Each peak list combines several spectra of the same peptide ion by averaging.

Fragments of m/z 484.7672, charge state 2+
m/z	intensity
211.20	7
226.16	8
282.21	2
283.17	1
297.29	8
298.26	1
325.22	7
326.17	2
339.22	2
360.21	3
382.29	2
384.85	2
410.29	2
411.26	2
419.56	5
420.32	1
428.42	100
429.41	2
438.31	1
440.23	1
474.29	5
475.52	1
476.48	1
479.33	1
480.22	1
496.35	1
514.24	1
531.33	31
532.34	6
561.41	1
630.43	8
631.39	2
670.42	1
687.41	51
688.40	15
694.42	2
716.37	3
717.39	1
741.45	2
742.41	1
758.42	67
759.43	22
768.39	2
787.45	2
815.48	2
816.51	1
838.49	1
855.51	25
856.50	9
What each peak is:
y3+ 360.21
y4+ 474.29
y5+ 531.33
y6+ 630.43
y7+ 687.41
y8+ 758.42
y9+ 855.51
y9++ 428.42
b2+ 211.20
b4+ 339.22
a5+ 410.29
y5+ isotope 532.34
y6+ isotope 631.39
y7+ isotope 688.40
y8+ isotope 759.43
y9+ isotope 856.50
Top hit: IPAGVGNGQR
Probability: 99%
Theoretical neutral mass: 967.5199 Da; Bonds covered: 7 of 9; Source protein: Curved DNA-binding protein (cbpA, P36659); Position in protein: 164-173; Protein's organism: Escherichia coli; Order taken from the database: G8-R10

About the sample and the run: organism=Escherichia coli. MS/MS fragmentation: HCD. The fragment scans are low resolution (about ±0.5 m/z).